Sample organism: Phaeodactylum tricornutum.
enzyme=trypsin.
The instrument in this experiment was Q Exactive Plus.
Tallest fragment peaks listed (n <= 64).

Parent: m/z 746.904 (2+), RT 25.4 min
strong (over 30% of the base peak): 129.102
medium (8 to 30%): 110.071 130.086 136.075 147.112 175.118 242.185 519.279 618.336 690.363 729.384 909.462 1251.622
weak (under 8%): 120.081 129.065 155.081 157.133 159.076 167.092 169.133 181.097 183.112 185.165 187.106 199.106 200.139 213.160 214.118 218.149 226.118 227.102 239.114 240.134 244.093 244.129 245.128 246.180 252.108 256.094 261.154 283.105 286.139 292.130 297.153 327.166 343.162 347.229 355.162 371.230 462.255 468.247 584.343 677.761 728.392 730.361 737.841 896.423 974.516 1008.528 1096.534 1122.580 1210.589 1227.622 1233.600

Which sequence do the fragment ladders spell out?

Precursor: m/z 746.904; charge: 2+; neutral mass: 1491.793 Da.

y series, C-terminal residue first, counted from water plus a proton (19.018):
y1 147.112: +128.094 = K
y2 246.180: +99.068 = V
y3 347.229: +101.049 = T
y4 462.255: +115.026 = D
y5 519.279: +57.024 = G
y6 618.336: +99.057 = V
y8 909.462: +291.126 = a mass that would fit Q + Y
y9 1008.528: +99.066 = V
y10 1122.580: +114.052 = N
y11 1251.622: +129.042 = E
MH+ - last y ion: 241.18 = a mass that would fit K + L/I

Series: b; read from: N-terminus; start: a proton (1.007):
b2 242.185: +241.178 = a mass that would fit K + L/I
b3 371.230: +129.045 = E
b5 584.343: +213.113 = a mass that would fit G + R, or N + V
b(n) 974.516: +390.173 = a stretch of undetermined residues

What the steps support is (241.178 Da)ENV(291.126 Da)VGDTVK; they leave the rest open.

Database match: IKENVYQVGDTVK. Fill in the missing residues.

241.178 = IK (calculated 241.179)
291.126 = YQ (calculated 291.122)
Calculated mass 1491.793 Da; observed 1491.793 Da.

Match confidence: confident
Labelled peaks: 129.102 = y1-H2O | 130.086 = y1-NH3 | 136.075 = Imm-Y | 147.112 = y1 | 214.118 = internal NV | 242.185 = b2 | 244.093 = internal EN | 246.180 = y2 | 292.130 = internal YQ | 343.162 = internal ENV | 347.229 = y3 | 371.230 = b3 | 462.255 = y4 | 468.247 = b4-NH3 | 519.279 = y5 | 584.343 = b5 | 618.336 = y6 | 690.363 = y12++ | 728.392 = y7-H2O | 729.384 = b6-H2O | 909.462 = y8 | 974.516 = b8 | 1008.528 = y9 | 1122.580 = y10 | 1233.600 = y11-H2O | 1251.622 = y11